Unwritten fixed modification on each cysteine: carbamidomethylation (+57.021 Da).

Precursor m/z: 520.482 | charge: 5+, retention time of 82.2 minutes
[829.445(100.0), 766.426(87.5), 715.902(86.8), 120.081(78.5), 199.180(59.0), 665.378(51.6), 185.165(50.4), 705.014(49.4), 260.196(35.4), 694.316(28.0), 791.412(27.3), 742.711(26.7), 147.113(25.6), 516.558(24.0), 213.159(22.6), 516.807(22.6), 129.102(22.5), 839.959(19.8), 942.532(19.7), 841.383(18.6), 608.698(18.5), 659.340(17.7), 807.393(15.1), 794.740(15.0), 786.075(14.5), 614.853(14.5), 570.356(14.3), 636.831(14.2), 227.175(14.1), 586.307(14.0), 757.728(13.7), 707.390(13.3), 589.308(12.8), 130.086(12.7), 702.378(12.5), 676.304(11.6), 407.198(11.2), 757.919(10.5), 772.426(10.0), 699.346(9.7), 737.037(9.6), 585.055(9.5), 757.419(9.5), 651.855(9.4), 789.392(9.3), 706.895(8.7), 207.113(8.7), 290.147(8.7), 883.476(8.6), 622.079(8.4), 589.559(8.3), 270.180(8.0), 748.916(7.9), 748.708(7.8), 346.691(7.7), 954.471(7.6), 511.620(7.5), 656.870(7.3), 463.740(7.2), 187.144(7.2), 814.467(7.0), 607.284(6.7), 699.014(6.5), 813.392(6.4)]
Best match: ILTERGYSFTTTAEREIVRDIK
Assignment confidence: 0.90
PTMs: none; Explained intensity: 52%; Bond coverage: 10 of 21; Measured neutral mass: 2597.374 Da
Assignments:
m/z 120.081: F immonium
m/z 129.102: y1-H2O
m/z 130.086: y1-NH3
m/z 147.113: y1
m/z 185.165: IV-CO internal
m/z 199.180: a2
m/z 213.159: IV internal
m/z 227.175: b2
m/z 260.196: y2
m/z 614.853: y10++
m/z 656.870: y11-NH3++
m/z 665.378: y11++
m/z 706.895: y12-H2O++
m/z 707.390: y12-NH3++
m/z 715.902: y12++
m/z 757.419: y13-H2O++
m/z 757.728: y19+++
m/z 757.919: y13-NH3++
m/z 766.426: y13++
m/z 791.412: y20+++
m/z 839.959: y14++
m/z 883.476: y15++

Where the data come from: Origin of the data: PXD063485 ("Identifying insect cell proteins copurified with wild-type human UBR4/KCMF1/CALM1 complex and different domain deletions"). Sample organism: Trichoplusia ni. Conditions of this sample: strain: High Five cells; material: purified recombinant human UBR4/KCMF1/CALM1 complex with copurified insect proteins; extract: HisTrap affinity and size-exclusion purification. The protease here was trypsin. Spectra from Orbitrap Exploris 480, fragmentation method HCD.